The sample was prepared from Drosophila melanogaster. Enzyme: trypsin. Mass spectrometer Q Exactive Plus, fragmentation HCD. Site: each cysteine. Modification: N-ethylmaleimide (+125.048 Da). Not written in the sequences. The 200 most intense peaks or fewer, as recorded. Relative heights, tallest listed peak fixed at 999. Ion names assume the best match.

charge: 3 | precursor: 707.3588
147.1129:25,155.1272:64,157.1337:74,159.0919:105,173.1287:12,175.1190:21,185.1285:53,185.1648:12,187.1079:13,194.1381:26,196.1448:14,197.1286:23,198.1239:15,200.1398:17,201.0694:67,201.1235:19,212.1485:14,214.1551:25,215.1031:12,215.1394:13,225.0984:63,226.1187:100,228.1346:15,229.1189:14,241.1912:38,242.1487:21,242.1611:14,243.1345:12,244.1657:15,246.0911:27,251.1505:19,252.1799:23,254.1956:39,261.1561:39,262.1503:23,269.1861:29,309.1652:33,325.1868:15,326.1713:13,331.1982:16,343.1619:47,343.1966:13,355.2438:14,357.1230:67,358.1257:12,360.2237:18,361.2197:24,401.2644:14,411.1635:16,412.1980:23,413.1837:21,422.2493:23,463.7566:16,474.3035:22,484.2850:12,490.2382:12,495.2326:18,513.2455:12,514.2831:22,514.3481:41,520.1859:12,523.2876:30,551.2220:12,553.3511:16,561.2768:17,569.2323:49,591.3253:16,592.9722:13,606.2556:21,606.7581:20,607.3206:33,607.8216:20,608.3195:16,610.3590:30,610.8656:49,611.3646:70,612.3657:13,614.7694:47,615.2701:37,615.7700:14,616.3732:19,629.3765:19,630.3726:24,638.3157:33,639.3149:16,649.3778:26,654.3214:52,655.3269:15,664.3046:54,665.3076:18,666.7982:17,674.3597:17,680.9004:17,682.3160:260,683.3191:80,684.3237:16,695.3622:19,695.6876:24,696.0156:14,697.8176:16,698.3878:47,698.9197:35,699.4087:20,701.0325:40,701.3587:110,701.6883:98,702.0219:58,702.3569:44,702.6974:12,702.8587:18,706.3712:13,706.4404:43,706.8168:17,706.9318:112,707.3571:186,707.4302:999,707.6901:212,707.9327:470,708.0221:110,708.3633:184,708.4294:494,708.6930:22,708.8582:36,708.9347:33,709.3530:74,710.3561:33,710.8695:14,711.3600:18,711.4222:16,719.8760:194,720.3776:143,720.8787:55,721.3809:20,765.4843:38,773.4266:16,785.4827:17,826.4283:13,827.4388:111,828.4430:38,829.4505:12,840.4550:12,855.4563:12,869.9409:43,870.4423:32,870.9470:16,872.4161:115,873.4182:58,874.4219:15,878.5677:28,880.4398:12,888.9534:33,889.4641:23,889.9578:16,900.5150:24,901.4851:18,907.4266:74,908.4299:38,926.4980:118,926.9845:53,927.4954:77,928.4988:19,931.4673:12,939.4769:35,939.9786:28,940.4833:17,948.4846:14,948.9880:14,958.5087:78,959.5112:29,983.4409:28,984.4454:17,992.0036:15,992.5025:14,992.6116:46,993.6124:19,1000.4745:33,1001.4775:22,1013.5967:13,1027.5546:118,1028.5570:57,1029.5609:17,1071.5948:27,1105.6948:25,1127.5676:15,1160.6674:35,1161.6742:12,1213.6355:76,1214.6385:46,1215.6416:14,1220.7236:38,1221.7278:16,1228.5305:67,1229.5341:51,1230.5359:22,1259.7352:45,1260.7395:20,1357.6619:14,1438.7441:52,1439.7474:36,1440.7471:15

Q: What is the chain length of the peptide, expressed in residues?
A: The peptide is 19 residues long.

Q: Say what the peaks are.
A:
ion	m/z
y1+ +R	175.12
y2+ +S	262.15
y3+ +V	361.22
y4+ +L	474.30
y5+ +H	611.36
y7+ +ES	827.44
y8+ +V	926.50
y8++	463.76
y9+ +T	1027.55
y9++	514.28
y10+ +W	1213.64
y10++	607.32
y12+ +PQ	1438.74
y12++	719.88
y15++ +TGI	855.46
y17++ +AD	948.48
y18++ +S	992.00
b2+ +HS	225.10
b4+ +AD	411.16
b6+ +TG	569.23
b7+ +I	682.32
b9+ +PQ	907.43
y12-H2O++	710.87
y17-H2O++	939.48
b6-H2O+	551.22
b7-H2O+	664.30
b12-H2O++	638.32
a7+	654.32
precursor-H2O+++	701.36
precursor+++	707.36
int(TV-CO)	173.13
int(VS)	187.11
int(PQ-CO)	198.12
int(TV)	201.12
int(PQ)	226.12
int(VE)	229.12
int(HL)	251.15
int(PQW)	412.20
int(PQWT)	513.25
W immonium	159.09
y10++ 13C	607.82
y10++ 13C2	608.32
y5+ 13C	612.37
a7+ 13C	655.33
b7-H2O+ 13C	665.31
b7+ 13C	683.32
b7+ 13C2	684.32
precursor-H2O+++ 13C	701.69
precursor-H2O+++ 13C2	702.02
precursor-H2O+++ 13C3	702.36
precursor+++ 13C	707.69
precursor+++ 13C2	708.02
y12++ 13C	720.38
y12++ 13C2	720.88
y12++ 13C3	721.38
y7+ 13C	828.44
y7+ 13C2	829.45
b9+ 13C	908.43
y8+ 13C	927.50
y8+ 13C2	928.50
y17-H2O++ 13C	939.98
y17-H2O++ 13C2	940.48
y17++ 13C	948.99
y18++ 13C	992.50
y9+ 13C	1028.56
y9+ 13C2	1029.56
y10+ 13C	1214.64
y10+ 13C2	1215.64
y12+ 13C	1439.75
y12+ 13C2	1440.75

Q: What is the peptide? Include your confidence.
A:
* HSADTGIPQWTVESHLVSR	secure

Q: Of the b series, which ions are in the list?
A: b2, b4, b6, b7 and b9.